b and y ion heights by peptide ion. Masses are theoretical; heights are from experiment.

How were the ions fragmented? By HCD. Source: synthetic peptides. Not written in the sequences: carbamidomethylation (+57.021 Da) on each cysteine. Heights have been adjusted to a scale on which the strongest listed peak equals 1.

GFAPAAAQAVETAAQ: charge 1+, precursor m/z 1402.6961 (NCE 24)
{515.261, 0.06} [b6]
{586.298, 0.10} [b7]
{714.357, 0.19} [b8]
{785.394, 0.42} [b9]
{817.405, 0.15} [y8]
{884.462, 0.74} [b10]
{888.442, 0.10} [y9]
{1013.505, 0.57} [b11]
{1114.553, 0.58} [b12]
{1127.569, 0.38} [y12]
{1185.590, 0.94} [b13]
{1198.606, 0.16} [y13]
{1256.627, 1.00} [b14]

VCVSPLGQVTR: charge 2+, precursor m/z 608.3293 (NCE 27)
{175.119, 0.03} [y1]
{260.106, 0.83} [b2]
{276.167, 0.04} [y2]
{359.175, 0.25} [b3]
{375.235, 0.04} [y3]
{385.730, 0.08} [y7 2+]
{429.246, 0.05} [y8 2+]
{446.207, 0.16} [b4]
{478.780, 0.01} [y9 2+]
{503.294, 0.02} [y4]
{543.260, 0.01} [b5]
{558.795, 0.12} [y10 2+]
{560.315, 0.11} [y5]
{656.344, 0.02} [b6]
{673.399, 0.04} [y6]
{713.365, 0.01} [b7]
{770.452, 0.90} [y7]
{841.424, 0.01} [b8]
{857.484, 1.00} [y8]
{940.492, 0.01} [b9]
{956.552, 0.90} [y9]
{1116.583, 0.04} [y10]

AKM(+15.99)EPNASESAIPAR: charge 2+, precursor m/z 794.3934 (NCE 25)
{175.119, 0.05} [y1]
{200.139, 0.30} [b2]
{343.209, 1.00} [y3]
{347.175, 0.13} [b3]
{456.293, 0.06} [y4]
{476.217, 0.41} [b4]
{556.788, 0.05} [y11 2+]
{614.362, 0.12} [y6]
{687.313, 0.03} [b6]
{694.827, 0.17} [y13 2+]
{758.875, 0.10} [y14 2+]
{830.437, 0.16} [y8]
{901.474, 0.04} [y9]
{1112.569, 0.86} [y11]
{1241.612, 0.24} [y12]
{1245.578, 0.37} [b12]
{1388.647, 0.10} [y13]

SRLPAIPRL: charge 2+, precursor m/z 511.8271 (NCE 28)
{132.102, 0.04} [y1]
{244.140, 0.42} [b2]
{333.719, 0.27} [y6 2+]
{357.224, 0.19} [b3]
{368.229, 0.59} [b7 2+]
{385.256, 0.17} [y3]
{390.261, 0.11} [y7 2+]
{446.280, 0.69} [b8 2+]
{468.311, 0.04} [y8 2+]
{498.340, 0.05} [y4]
{525.314, 0.14} [b5]
{569.377, 0.07} [y5]
{638.398, 0.89} [b6]
{666.430, 1.00} [y6]
{779.514, 0.68} [y7]

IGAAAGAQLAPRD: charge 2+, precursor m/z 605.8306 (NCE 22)
{171.113, 0.08} [b2]
{242.150, 0.18} [b3]
{290.146, 0.03} [y2]
{313.187, 0.24} [b4]
{350.193, 0.01} [y6 2+]
{384.224, 0.32} [b5]
{387.199, 1.00} [y3]
{441.246, 0.08} [b6]
{449.741, 0.03} [y9 2+]
{458.236, 0.50} [y4]
{485.259, 0.09} [y10 2+]
{512.283, 0.13} [b7]
{520.778, 0.13} [y11 2+]
{539.312, 0.07} [b12 2+]
{549.289, 0.07} [y12 2+]
{571.320, 0.20} [y5]
{640.341, 0.14} [b8]
{699.378, 0.19} [y6]
{753.425, 0.19} [b9]
{770.416, 0.10} [y7]
{824.462, 0.33} [b10]
{827.437, 0.51} [y8]
{898.474, 0.27} [y9]
{921.515, 0.01} [b11]
{969.511, 0.08} [y10]
{1040.548, 0.02} [y11]
{1097.570, 0.04} [y12]